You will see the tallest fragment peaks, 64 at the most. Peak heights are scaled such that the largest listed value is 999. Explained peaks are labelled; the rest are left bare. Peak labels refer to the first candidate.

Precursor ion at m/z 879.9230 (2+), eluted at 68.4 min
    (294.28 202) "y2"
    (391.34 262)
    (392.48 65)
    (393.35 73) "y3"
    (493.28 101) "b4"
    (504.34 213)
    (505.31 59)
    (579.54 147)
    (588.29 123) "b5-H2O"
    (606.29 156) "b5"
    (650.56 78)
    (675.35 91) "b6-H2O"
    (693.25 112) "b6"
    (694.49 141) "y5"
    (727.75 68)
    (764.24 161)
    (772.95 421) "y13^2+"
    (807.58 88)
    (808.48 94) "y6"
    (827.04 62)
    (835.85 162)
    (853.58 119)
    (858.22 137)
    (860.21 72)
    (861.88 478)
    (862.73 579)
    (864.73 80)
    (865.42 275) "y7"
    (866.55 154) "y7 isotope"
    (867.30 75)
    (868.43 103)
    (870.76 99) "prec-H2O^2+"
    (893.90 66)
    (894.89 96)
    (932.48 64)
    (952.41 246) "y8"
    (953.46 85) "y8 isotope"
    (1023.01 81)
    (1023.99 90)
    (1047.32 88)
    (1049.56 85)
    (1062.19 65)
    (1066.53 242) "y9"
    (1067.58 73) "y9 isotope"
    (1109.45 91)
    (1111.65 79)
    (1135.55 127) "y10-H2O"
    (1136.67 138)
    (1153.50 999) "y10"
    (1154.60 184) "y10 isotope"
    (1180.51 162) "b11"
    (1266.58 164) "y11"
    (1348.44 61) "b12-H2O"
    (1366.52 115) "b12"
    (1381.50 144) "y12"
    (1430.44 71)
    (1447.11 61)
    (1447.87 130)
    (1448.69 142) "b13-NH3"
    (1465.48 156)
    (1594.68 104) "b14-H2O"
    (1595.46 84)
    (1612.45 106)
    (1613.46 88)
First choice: LTYDISNSGNDWVFK (confidence 0.99)
Modified residues: none
Share of listed intensity explained: 51%
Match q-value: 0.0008
Measured neutral mass: 1757.831 Da
Stretches of unproven order: L1-T2, F14-K15

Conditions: Sampled organism(s): Magallana gigas. The sample: material: gill mitochondria. Proteins were cut into peptides with trypsin. The fragmentation method was CID. Expect fragment mass errors of up to 0.5 m/z.